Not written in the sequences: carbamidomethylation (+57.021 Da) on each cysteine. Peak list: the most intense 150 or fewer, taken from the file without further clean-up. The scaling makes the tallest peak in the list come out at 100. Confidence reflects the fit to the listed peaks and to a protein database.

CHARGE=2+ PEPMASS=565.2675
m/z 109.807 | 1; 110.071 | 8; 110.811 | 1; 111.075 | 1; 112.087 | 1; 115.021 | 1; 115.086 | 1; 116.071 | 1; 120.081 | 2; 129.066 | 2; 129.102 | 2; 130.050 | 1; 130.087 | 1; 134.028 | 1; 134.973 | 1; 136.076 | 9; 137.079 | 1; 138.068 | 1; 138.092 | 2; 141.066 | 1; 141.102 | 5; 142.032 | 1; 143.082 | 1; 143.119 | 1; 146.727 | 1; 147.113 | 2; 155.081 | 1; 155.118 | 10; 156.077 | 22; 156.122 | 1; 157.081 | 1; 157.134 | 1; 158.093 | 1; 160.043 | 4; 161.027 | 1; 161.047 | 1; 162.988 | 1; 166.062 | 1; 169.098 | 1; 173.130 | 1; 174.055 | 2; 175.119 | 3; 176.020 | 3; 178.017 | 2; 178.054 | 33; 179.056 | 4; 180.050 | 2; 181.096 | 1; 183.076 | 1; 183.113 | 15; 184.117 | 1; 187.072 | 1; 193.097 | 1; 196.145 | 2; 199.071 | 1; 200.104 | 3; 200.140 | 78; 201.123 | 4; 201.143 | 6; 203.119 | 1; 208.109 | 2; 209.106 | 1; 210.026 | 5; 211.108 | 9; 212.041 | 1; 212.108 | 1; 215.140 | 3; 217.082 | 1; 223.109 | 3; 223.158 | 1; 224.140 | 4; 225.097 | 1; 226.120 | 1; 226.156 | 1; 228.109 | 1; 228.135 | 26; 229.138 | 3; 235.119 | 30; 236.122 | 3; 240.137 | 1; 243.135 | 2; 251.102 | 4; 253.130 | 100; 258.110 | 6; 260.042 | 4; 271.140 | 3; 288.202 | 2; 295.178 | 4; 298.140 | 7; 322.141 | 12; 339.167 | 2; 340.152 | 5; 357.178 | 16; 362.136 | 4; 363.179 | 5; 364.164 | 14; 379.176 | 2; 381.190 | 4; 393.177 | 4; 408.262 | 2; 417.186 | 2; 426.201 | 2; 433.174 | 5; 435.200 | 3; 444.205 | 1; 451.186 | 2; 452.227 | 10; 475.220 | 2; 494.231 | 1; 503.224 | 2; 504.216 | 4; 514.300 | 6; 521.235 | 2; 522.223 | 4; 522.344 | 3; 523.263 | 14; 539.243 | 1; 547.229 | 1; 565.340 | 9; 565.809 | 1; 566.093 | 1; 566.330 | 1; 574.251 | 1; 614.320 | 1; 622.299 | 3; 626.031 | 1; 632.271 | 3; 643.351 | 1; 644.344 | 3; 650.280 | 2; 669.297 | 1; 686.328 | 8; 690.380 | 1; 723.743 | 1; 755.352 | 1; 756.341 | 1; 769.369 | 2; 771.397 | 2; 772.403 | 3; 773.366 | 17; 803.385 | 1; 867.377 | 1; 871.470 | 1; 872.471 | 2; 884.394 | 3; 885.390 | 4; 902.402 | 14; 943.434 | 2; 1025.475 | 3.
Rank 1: NLESYAAQPH (prob. 99%)
Elemental formula: C49H72N14O17
Intensity explained: 64%
Cleavages seen: 8 of 9
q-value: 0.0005
Species: Mus musculus
Specificity: one end was not made by the enzyme
What each peak is:
* 156.077 = y1
* 253.130 = y2
* 381.190 = y3
* 452.227 = y4
* 523.263 = y5
* 686.328 = y6
* 773.366 = y7
* 902.402 = y8
* 228.135 = b2
* 357.178 = b3
* 444.205 = b4
* 138.068 = y1-H2O
* 235.119 = y2-H2O
* 363.179 = y3-H2O
* 364.164 = y3-NH3
* 435.200 = y4-NH3
* 669.297 = y6-NH3
* 755.352 = y7-H2O
* 884.394 = y8-H2O
* 211.108 = b2-NH3
* 339.167 = b3-H2O
* 340.152 = b3-NH3
* 426.201 = b4-H2O
* 200.140 = a2
* 115.086 = AA-CO internal
* 143.082 = AA internal
* 199.071 = ES-H2O internal
* 200.104 = AQ internal
* 215.140 = LE-CO internal
* 217.082 = ES internal
* 223.109 = SY-CO internal
* 226.120 = QP internal
* 243.135 = LE internal
* 251.102 = SY internal
* 271.140 = AAQ internal
* 322.141 = SYA internal
* 393.177 = SYAA internal
* 451.186 = ESYA internal
* 110.071 = imm H
* 136.076 = imm Y
* 111.075 = imm H+i
* 137.079 = imm Y+i
* 157.081 = y1+i
* 201.143 = a2+i
* 229.138 = b2+i
* 236.122 = y2-H2O+i

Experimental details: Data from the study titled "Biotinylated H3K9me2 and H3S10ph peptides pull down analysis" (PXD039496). The material is from Mus musculus. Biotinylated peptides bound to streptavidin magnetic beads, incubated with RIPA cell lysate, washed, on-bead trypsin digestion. The sample: strain: EGFP-SSC cell line; material: spermatogonial stem cell lysate; time: 48 h differentiation co-culture; extract: biotin-streptavidin peptide pull-down, on-bead digest. The protease here was trypsin. Mass spectrometer: Orbitrap Fusion Lumos. Fragment peaks have been charge-reduced to 1+ wherever their charge could be determined.